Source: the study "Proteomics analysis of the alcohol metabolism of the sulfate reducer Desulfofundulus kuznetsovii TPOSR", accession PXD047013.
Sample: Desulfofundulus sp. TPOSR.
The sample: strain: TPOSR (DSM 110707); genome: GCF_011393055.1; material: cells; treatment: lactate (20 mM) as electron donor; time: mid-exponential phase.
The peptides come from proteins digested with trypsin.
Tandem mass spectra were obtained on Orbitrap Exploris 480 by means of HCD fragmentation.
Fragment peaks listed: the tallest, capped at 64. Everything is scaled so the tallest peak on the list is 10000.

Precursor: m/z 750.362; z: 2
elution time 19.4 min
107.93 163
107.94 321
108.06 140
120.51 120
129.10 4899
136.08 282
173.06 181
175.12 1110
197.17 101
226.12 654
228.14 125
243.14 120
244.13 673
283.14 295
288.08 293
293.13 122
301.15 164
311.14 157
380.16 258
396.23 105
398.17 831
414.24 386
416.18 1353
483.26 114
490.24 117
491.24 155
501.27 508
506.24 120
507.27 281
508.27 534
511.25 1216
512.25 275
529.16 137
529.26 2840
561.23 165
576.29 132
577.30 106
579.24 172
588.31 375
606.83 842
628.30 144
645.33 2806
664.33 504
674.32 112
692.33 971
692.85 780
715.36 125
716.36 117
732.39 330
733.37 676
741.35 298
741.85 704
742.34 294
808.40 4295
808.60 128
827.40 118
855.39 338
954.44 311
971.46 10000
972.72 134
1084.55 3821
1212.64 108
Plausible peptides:
* KDDGLSDVYQGFR (0.70)
Fragment assignments: immonium Y at 136.08, internal DG at 173.06, y1 at 175.12, b2-H2O at 226.12, b2 at 244.13, internal DDG at 288.08, b4-H2O at 398.17, b4 at 416.18, y4-NH3 at 490.24, a5 at 501.27, y4 at 507.27, b5-H2O at 511.25, b5 at 529.26, parent-H2O²⁺ at 741.35, parent-NH3²⁺ at 741.85, y8-NH3 at 954.44, y8 at 971.46, y9 at 1084.55